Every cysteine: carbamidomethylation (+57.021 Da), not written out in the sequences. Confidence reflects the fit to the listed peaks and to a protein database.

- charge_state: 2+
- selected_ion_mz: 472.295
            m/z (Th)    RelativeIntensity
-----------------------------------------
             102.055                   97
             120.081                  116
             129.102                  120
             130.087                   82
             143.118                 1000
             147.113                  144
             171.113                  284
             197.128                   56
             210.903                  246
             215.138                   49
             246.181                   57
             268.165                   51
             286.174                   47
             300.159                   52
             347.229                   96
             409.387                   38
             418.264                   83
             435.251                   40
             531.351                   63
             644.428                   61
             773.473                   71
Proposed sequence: GLEILATVK
Probability correct: 99%
Other candidates: -
Theoretical neutral mass: 942.5750 Da | Backbone bonds with an ion: 7 of 8 | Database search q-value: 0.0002 | Organism: Cupriavidus necator | Measured neutral mass: 942.575 Da | Order not fixed by the main ion series: G1-L2
Fragment matches: 102.055 = imm. E; 129.102 = y1-18; 130.087 = y1-17; 143.118 = a2; 147.113 = y1; 171.113 = b2; 246.181 = y2; 268.165 = LAT-18 internal; 286.174 = LAT internal; 300.159 = b3; 347.229 = y3; 418.264 = y4; 531.351 = y5; 644.428 = y6; 773.473 = y7

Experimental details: This sample is of Cupriavidus necator H16 origin. Sample details: strain: Re2058/pCB113 (derived from H16); material: promoter pull-down eluate from crude protein extract; medium: mineral salts medium with canola oil and urea; treatment: promoter DNA pull-down. Peptides were generated by digestion with trypsin. MS/MS acquired on Q Exactive HF. Peaks come from MaxQuant's processed lists, in which most multiply charged fragments are given as 1+.